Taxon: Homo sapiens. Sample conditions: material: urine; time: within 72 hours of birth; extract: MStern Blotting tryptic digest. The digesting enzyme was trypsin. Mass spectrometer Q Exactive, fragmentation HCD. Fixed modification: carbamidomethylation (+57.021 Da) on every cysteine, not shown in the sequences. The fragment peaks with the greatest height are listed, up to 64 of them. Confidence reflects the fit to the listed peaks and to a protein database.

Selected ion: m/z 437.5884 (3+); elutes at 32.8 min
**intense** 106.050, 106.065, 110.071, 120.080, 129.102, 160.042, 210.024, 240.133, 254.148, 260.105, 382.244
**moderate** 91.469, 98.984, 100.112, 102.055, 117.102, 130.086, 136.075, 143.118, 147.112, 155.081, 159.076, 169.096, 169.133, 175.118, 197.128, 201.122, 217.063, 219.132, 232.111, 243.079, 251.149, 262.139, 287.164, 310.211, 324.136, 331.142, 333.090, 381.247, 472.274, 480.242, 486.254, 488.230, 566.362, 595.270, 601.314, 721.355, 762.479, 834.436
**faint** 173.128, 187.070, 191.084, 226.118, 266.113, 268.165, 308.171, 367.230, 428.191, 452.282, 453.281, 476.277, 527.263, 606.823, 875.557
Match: VCAPVLAKPGVIS
Assignment confidence: high, 99%
Mods: only the fixed ones
Monoisotopic mass: 1309.7428 Da
Mass error: +0.4 ppm
Bond coverage: 7 of 12
Annotated peaks: 106.050 = y1, 201.122 = y2-H2O, 219.132 = y2, 232.111 = a2, 260.105 = b2, 331.142 = b3, 428.191 = b4, 472.274 = y5, 527.263 = b5